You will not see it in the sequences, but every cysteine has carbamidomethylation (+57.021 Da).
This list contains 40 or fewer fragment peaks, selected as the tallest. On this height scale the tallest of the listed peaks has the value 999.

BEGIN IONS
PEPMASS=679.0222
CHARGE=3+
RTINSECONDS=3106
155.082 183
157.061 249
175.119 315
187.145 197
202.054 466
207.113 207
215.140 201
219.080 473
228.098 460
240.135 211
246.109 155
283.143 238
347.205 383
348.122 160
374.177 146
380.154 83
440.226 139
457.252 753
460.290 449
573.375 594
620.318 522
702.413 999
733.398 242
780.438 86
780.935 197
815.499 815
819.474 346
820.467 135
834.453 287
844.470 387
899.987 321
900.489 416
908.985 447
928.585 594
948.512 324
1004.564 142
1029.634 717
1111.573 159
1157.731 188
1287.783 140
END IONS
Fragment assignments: y6 = 702.41, y7 = 815.50, y9 = 1029.63, y5 = 573.38, y8 = 928.59, b2 = 219.08, y4 = 460.29, y17^2 = 908.99, y17-H2O^2 M+1 = 900.49, y16^2 = 844.47, y3 = 347.21, y17-H2O^2 = 899.99, y1 = 175.12, int(TL) = 215.14, int(TL-CO) = 187.15, y10 = 1157.73, b2-CH4SO = 155.08, b3 = 348.12, y14^2 = 780.44
Likeliest peptide: AM[Oxidation]EGAGTDEKTLIEILATR, very high, 99%
Formula: C85H147N23O32S
Intensity explained: 59%
Observed mass: 2034.045 Da

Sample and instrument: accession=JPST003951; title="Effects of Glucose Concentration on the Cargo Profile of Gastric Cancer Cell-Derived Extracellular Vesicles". Source organism: Mus musculus. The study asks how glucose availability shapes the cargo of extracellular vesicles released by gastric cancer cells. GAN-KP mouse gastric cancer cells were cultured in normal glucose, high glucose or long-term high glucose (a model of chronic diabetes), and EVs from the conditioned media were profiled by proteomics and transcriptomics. Sample conditions: strain: GAN-KP gastric cancer cells; material: extracellular vesicles from conditioned medium. Peptides were generated by digestion with trypsin. Acquisition instrument: Q Exactive.